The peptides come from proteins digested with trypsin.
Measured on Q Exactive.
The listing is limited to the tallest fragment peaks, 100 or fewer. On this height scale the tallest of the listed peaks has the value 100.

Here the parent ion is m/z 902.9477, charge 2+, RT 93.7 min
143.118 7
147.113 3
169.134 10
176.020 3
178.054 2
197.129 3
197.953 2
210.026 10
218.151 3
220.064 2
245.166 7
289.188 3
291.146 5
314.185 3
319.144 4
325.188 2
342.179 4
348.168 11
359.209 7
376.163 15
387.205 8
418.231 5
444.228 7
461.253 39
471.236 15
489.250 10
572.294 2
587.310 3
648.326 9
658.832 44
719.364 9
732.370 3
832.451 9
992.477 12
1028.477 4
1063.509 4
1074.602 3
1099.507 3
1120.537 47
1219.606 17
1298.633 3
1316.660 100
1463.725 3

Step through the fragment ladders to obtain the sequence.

With m/z 902.9477 and charge 2+, the precursor has a neutral mass of 1803.881 Da.

y series, C-terminal end first, starting from the mass of water plus a proton (19.018):
y1 147.113: +128.095 = K
y2 218.151: +71.038 = A
y3 289.188: +71.037 = A
y4 418.231: +129.043 = E
y6 648.326: +230.095 = a gap, perhaps E + T, or M + V
y7 719.364: +71.038 = A
y8 832.451: +113.087 = L/I
y9 992.477: +160.026 = C(+57.02)
y10 1063.509: +71.032 = A
y11 1120.537: +57.028 = G
y12 1219.606: +99.069 = V
y13 1316.660: +97.054 = P
y14 1463.725: +147.065 = F
Between the last y ion and the whole peptide (MH+): 341.16 = a gap of unknown composition

b ladder, read from the N-terminal end, beginning with a proton (1.007):
b(n) 342.179: +341.172 = a gap of unknown composition
b(n) 489.250: +147.071 = F

So far the sequence reads [341.172 Da]FPVGAC(+57.02)LA[230.095 Da]EAAK, with masses in place of the unread parts. L stands for leucine or isoleucine, which have the same mass.

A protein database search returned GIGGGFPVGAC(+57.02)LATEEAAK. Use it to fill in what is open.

- GIGGG: calculated 341.170, observed 341.172
- TE: calculated 230.090, observed 230.095
The peptide's calculated mass is 1803.883 Da.

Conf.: 99%
Explained peaks:
147.113 → y1 +K
218.151 → y2 +A
289.188 → y3 +A
418.231 → y4 +E
648.326 → y6 +TE
719.364 → y7 +A
832.451 → y8 +L
992.477 → y9 +C(+57.02)
1063.509 → y10 +A
1120.537 → y11 +G
1219.606 → y12 +V
1316.660 → y13 +P
658.832 → y13(2+)
1463.725 → y14 +F
732.370 → y14(2+)
342.179 → b5
489.250 → b6 +F
1298.633 → y13-H2O
471.236 → b6-H2O
143.118 → a2
314.185 → a5
461.253 → a6
169.134 → int. PV-CO
197.129 → int. PV
319.144 → int. GGGF
325.188 → int. PVGA